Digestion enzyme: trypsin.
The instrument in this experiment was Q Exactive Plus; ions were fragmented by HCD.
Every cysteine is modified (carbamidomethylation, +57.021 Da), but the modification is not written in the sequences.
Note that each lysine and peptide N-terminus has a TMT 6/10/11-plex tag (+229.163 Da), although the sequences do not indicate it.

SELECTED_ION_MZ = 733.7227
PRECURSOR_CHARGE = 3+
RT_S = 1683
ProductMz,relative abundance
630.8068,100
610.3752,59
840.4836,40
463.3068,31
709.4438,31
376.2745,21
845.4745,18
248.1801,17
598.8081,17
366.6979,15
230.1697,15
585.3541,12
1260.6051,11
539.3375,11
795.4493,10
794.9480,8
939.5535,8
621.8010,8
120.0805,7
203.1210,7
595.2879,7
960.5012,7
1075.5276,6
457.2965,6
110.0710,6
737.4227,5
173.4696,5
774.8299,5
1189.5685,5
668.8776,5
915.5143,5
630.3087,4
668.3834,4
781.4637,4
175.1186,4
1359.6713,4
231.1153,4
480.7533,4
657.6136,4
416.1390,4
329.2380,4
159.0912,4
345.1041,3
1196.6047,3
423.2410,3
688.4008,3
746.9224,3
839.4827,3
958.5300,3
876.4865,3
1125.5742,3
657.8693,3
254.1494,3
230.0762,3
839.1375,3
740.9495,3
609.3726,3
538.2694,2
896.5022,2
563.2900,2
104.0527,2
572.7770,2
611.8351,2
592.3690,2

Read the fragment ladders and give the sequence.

The precursor, m/z 733.7227 with charge state 3+, has neutral mass 2198.146 Da.

y ladder (C-terminus first), start = water + proton (19.018):
y1 376.2745: +357.2567 = K(+229.16)
y2 463.3068: +87.0323 = S
y3 610.3752: +147.0684 = F
y4 709.4438: +99.0686 = V
y5 840.4836: +131.0398 = M
y6 939.5535: +99.0699 = V
Mass difference, last y ion to MH+: 1259.60 = an unresolved gap

b ladder, read from the N-terminal end, beginning with a proton (1.007):
b1 329.2380: +328.2307 = V with the terminal +229.16
b2 457.2965: +128.0585 = Q
b3 585.3541: +128.0576 = Q
b5 845.4745: +260.1204 = maybe L/I + M(+15.99), or P + Y; order not shown
b6 960.5012: +115.0267 = D
b7 1075.5276: +115.0264 = D
b8 1189.5685: +114.0409 = N
b9 1260.6051: +71.0366 = A
b10 1359.6713: +99.0662 = V

Together the steps give VQQ[260.1204]DDNAVMVFSK, with each open stretch written as its mass.

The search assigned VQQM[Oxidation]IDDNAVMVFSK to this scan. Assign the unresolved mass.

M[Oxidation]I accounts for the 260.1204 gap (calc. 260.119).
Whole peptide: calculated 2198.148 Da, measured 2198.146.

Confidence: 0.99
Peaks accounted for: [(610.3752, "y3"), (840.4836, "y5"), (463.3068, "y2"), (709.4438, "y4"), (376.2745, "y1"), (845.4745, "b5"), (230.1697, "intact tag"), (585.3541, "b3"), (1260.6051, "b9"), (939.5535, "y6"), (120.0805, "imm. F"), (203.1210, "internal VM-28"), (960.5012, "b6"), (1075.5276, "b7"), (457.2965, "b2"), (1189.5685, "b8"), (1359.6713, "b10"), (231.1153, "internal VM"), (416.1390, "internal DDNA"), (329.2380, "b1"), (345.1041, "internal DDN"), (1196.6047, "b9-64"), (1125.5742, "b8-64"), (230.0762, "internal DN"), (896.5022, "b6-64"), (104.0527, "imm. M"), (592.3690, "y3-18")]